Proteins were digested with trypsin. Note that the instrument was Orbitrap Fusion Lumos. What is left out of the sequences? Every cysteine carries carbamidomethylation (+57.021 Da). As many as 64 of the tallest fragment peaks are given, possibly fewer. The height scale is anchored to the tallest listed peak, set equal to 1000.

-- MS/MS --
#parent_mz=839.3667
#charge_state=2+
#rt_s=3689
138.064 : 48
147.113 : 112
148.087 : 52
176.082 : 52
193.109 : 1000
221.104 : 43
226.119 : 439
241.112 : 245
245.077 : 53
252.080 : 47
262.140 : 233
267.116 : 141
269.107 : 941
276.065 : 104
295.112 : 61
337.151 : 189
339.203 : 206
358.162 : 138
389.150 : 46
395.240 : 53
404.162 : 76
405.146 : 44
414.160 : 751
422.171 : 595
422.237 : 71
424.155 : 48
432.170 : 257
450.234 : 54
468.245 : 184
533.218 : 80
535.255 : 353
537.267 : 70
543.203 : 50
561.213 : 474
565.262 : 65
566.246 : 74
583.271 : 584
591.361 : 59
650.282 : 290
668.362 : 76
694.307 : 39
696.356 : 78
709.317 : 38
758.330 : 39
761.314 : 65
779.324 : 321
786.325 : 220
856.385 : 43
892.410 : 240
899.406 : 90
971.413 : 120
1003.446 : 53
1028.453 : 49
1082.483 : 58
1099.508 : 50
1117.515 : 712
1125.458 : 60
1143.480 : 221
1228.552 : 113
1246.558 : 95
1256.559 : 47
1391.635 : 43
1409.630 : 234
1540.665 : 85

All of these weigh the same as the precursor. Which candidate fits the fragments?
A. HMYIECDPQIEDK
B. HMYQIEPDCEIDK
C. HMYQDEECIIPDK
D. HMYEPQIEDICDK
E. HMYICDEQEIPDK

Choice D, HMYEPQIEDICDK. The counts of b and y ions that match are 7 for A, 9 for B, 7 for C, 19 for D and 7 for E.

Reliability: 99%
Peaks accounted for: y1 (147.113), y2 (262.140), y3 (422.171), y4 (535.255), y5 (650.282), y6 (779.324), y7 (892.410), y9 (1117.515), y10 (1246.558), y11 (1409.630), y12 (1540.665), b2 (269.107), b3 (432.170), b4 (561.213), b6 (786.325), b7 (899.406), b8 (1028.453), b9 (1143.480), b10 (1256.559), y3-H2O (404.162), y3-NH3 (405.146), y6-H2O (761.314), y8-NH3 (1003.446), y9-H2O (1099.508), y10-H2O (1228.552), b3-H2O (414.160), b4-H2O (543.203), b9-H2O (1125.458), a2 (241.112), a4 (533.218), a6 (758.330), int(PQ) (226.119), int(ED) (245.077), int(MY-CO) (267.116), int(CD) (276.065), int(MY) (295.112), int(PQI) (339.203), int(IED) (358.162), int(DIC) (389.150), int(MYE) (424.155), int(EPQI) (468.245), int(PQIED) (583.271), int(PQIEDI) (696.356)